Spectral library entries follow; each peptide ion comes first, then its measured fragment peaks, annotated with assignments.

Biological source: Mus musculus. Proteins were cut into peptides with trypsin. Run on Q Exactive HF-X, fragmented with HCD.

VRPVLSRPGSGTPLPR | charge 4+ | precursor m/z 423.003
- 120.081;37.8 b2-NH3++
- 129.102;28.9
- 136.076;57.6
- 147.113;22.1
- 175.119;50.0 y1
- 183.149;26.5
- 219.116;27.4
- 239.150;30.8 b2-NH3
- 241.658;27.9 y4++
- 255.145;22.9 y2-NH3
- 256.176;17.4 b2
- 272.172;100.0 y2
- 346.181;8.8
- 385.257;24.5 y3
- 387.899;10.3
- 388.232;10.9
- 390.246;8.5
- 390.751;15.9
- 420.252;21.2
- 452.297;23.2 b4
- 482.309;90.8 y4
- 499.324;33.9
- 539.829;22.7
- 553.825;47.6 b11++
- 582.337;25.0
- 583.352;23.6 y5
- 590.352;31.1
- 603.336;6.5
- 604.349;33.8 b12++
- 615.317;7.6
- 660.371;8.7 y13-NH3++
- 707.444;8.8
- 714.397;7.7
- 730.383;6.1
- 731.398;8.4
- 791.479;3.9
- 823.474;2.8
- 851.471;4.1
- 881.491;3.0 y9
- 924.523;6.6
Assignment confidence: near certain, 99%

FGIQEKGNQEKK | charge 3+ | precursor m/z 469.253
- 120.081;100.0 Imm-F
- 129.102;34.2 y1-H2O
- 131.118;11.4
- 136.076;16.3
- 143.118;13.1
- 147.113;15.0 y1
- 205.097;10.9 b2
- 214.966;5.8
- 225.123;5.4
- 240.135;5.7
- 242.149;8.1 internal-IQ
- 275.207;7.3 y2
- 324.157;3.1
- 336.694;4.2
- 342.166;16.4
- 365.145;3.0
- 373.208;14.8
- 392.213;2.8
- 452.250;4.4
- 527.264;4.6
- 528.266;4.8
- 535.782;5.9 y9-H2O++
- 536.277;14.1 y9-NH3++
- 544.789;5.9 y9++
- 601.327;5.3 y10++
- 629.840;23.8 y11++
- 672.379;23.5
- 703.377;8.1 b6
- 704.371;3.4
- 718.337;1.5
- 780.362;2.3
- 800.442;2.4
- 814.411;1.5
- 831.465;3.7 y7
- 877.409;1.9
- 925.447;1.8
- 942.477;1.7
- 943.470;1.7
- 960.510;3.5 y8
- 963.499;2.3
Assignment confidence: near certain, 99%